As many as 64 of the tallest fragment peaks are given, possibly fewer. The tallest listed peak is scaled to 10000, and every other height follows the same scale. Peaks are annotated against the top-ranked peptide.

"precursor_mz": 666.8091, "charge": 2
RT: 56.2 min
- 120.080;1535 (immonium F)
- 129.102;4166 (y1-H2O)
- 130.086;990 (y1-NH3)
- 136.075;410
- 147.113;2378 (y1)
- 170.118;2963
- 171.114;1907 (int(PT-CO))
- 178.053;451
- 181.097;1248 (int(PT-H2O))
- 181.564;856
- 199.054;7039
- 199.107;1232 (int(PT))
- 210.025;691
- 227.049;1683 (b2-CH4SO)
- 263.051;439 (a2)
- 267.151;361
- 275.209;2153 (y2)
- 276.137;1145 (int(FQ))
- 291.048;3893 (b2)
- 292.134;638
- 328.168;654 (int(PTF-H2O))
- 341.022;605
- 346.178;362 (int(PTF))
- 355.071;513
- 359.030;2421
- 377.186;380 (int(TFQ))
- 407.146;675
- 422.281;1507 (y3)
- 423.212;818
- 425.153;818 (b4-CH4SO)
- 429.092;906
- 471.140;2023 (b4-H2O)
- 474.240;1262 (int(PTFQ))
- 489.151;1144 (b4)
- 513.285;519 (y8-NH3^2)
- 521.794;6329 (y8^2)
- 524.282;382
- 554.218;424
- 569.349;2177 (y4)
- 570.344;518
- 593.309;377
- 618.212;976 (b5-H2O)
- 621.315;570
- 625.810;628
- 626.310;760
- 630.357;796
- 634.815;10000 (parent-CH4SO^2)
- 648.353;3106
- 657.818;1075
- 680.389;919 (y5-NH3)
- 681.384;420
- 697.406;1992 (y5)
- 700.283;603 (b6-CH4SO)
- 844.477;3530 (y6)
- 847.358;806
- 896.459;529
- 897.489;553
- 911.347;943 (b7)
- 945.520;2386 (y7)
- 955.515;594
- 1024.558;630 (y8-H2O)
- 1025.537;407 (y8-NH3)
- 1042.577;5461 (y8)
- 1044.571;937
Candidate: C(+39.99)M(+15.99)PTFQFFKK
Estimated confidence: 90%
Mods: cyclised carbamidomethylation on C1 and oxidation on M2; Monoisotopic mass: 1331.6043 Da; Precursor mass error: -0.5 ppm; Share of listed intensity explained: 68%; Cleavages seen: 8 of 9; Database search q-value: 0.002; From protein: Thioredoxin (TXN, P10599); Species: Homo sapiens; Measured neutral mass: 1331.604 Da; Order taken from the database: C1-M2

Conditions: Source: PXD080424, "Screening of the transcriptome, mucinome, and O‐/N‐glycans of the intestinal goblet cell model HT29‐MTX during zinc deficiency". Material from Homo sapiens was analysed. Cleaved with trypsin. Instrument = Orbitrap Eclipse; fragmentation = HCD.